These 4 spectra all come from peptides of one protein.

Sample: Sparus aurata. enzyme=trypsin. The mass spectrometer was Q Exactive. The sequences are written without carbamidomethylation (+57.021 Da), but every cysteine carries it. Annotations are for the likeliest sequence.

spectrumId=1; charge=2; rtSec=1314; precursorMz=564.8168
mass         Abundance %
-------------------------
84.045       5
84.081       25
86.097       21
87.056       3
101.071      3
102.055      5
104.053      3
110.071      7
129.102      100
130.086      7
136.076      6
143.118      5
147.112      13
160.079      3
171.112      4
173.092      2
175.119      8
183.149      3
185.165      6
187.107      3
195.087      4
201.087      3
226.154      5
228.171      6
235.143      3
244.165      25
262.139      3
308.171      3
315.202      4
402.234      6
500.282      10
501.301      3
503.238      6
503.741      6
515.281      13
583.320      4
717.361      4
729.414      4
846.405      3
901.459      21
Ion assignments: 84.081 immonium K-NH3, 86.097 immonium L/I, 129.102 y(1)-H2O, 130.086 y(1)-NH3, 147.112 y(1), 226.154 y(2)-H2O, 228.171 b(2), 244.165 y(2), 315.202 y(3), 402.234 y(4), 501.301 y(5), 515.281 y(10)(2+), 729.414 y(7), 901.459 y(9)
Best candidate: VKGDIDVSAPK
Estimated confidence: high, 99%
Other candidates: n/a

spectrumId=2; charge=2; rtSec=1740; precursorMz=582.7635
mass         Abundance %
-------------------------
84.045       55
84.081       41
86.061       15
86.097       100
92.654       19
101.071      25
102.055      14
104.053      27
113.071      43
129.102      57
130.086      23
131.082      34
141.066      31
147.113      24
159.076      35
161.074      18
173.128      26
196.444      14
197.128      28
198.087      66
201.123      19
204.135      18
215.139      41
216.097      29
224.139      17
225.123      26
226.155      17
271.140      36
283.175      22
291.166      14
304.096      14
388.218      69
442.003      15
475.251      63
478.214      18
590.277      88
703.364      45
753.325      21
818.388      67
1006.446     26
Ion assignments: 84.081 immonium K-NH3, 86.097 immonium L/I, 104.053 immonium M, 129.102 y(1)-H2O, 130.086 y(1)-NH3, 131.082 a(2), 141.066 b(2)-H2O, 147.113 y(1), 159.076 b(2), 198.087 b(3)-H2O, 204.135 y(2), 216.097 b(3), 291.166 y(3), 304.096 int GMD, 388.218 y(4), 475.251 y(5), 590.277 y(6), 703.364 y(7), 818.388 y(8), 1006.446 y(10)
Best candidate: GTGMDIDSPSGK
Estimated confidence: high, 99%
Other candidates: n/a

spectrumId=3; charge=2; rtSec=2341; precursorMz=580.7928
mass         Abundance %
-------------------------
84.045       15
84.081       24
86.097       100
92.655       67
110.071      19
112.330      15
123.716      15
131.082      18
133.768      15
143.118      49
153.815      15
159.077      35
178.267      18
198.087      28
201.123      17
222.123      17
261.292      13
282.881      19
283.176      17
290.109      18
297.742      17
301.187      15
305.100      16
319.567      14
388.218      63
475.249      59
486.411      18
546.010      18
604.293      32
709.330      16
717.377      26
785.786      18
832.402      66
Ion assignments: 84.045 immonium E-H2O, 84.081 immonium K-NH3, 86.097 immonium L/I, 131.082 a(2), 159.077 b(2), 198.087 b(3)-H2O, 388.218 y(4), 475.249 y(5), 604.293 y(6), 717.377 y(7), 832.402 y(8)
Best candidate: GTGIDIESPSGK
Estimated confidence: high, 99%
Other candidates: n/a

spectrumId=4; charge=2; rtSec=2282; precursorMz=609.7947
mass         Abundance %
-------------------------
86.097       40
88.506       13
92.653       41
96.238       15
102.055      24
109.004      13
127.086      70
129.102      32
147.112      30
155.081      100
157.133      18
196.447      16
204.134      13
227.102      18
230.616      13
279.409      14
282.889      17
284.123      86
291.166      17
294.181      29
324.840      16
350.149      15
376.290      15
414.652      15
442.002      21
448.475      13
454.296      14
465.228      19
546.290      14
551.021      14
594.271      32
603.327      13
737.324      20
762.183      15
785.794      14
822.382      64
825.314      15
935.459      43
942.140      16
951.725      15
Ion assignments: 86.097 immonium L/I, 102.055 immonium E, 127.086 a(2), 129.102 y(1)-H2O, 147.112 y(1), 155.081 b(2), 204.134 y(2), 227.102 int PE, 284.123 b(3), 291.166 y(3), 465.228 y(5), 594.271 y(6), 822.382 y(8), 935.459 y(9)
Best candidate: GPEIDIESSSGK
Estimated confidence: high, 99%
Other candidates: n/a

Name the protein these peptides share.
AHNAK nucleoprotein (AHNAK, A0A671VWS5).